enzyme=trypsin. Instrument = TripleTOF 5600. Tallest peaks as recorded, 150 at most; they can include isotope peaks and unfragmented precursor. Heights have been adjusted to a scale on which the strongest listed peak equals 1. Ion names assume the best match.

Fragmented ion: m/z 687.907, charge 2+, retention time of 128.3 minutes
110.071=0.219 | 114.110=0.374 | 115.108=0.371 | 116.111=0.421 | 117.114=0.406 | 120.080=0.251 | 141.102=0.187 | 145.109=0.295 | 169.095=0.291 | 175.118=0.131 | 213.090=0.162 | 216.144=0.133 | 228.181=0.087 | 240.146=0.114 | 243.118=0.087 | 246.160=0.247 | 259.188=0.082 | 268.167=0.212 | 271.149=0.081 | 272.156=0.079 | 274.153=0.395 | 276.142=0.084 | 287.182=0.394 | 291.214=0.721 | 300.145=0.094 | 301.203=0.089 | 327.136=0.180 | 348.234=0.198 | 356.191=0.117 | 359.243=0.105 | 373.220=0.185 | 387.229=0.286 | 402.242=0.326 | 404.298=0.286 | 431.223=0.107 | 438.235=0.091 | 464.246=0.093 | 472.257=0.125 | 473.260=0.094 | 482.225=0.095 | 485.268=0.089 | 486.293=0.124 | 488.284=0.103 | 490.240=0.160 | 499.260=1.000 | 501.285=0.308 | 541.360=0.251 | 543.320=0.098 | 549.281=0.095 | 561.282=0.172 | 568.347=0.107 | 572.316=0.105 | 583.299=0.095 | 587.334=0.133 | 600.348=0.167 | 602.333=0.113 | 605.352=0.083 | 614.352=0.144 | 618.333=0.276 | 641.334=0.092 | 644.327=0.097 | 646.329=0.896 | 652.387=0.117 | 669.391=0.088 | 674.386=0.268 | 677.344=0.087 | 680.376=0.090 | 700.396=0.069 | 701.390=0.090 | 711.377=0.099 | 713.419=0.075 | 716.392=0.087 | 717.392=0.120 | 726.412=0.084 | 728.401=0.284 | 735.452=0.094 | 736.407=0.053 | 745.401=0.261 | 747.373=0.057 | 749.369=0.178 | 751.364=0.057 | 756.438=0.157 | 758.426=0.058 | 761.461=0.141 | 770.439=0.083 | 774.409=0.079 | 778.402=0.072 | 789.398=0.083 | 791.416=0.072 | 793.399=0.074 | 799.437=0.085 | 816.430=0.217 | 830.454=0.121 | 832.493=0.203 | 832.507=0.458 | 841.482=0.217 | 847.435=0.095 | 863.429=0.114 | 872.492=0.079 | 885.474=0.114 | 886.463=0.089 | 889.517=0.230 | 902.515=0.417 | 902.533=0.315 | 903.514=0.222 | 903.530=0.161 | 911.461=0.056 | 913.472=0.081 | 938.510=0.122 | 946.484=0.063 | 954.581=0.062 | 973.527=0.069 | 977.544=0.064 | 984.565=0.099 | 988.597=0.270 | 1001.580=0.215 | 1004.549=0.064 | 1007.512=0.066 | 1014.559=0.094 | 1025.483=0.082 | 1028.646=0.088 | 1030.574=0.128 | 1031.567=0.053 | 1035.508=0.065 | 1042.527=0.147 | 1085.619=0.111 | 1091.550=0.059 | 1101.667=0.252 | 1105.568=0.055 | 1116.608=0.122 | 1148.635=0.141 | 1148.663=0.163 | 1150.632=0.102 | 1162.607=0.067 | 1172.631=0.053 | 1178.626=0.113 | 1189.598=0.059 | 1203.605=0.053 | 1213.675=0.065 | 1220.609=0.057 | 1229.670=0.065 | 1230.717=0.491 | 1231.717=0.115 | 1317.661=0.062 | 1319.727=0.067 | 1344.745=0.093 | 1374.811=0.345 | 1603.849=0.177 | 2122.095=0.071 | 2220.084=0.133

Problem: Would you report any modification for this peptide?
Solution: Yes, the peptide bears an iTRAQ 4-plex tag on the N-terminus.

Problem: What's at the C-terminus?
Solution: Arginine, R.

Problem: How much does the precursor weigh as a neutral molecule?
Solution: Take the m/z, subtract 1.00728, multiply what remains by 2, and you get 1373.799 Da.

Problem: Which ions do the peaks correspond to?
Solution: 114.110 [reporter ion], 115.108 [reporter ion], 116.111 [reporter ion], 117.114 [reporter ion], 120.080 [imm. F], 145.109 [tag ion], 175.118 [y1], 246.160 [a1], 274.153 [b1], 359.243 [a2], 387.229 [b2], 486.293 [y8-NH3++], 614.352 [b4], 711.377 [b5-NH3], 728.401 [b5], 761.461 [y6], 841.482 [b6], 872.492 [y7-NH3], 889.517 [y7], 954.581 [b7], 988.597 [y8], 1101.667 [y9], 1374.811 [parent]

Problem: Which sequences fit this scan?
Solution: [iTRAQ4plex]-EIVQNLLVFR
How sure: confident

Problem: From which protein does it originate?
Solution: Glucose-6-phosphate 1-dehydrogenase (zwf, A0A2W1KKW3), residues 182 to 191.

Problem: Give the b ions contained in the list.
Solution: b1, b2, b4, b5, b6 and b7.

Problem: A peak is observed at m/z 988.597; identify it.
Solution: m/z 988.597 is y8: the last 8 residues (VQNLLVFR), charge 1+.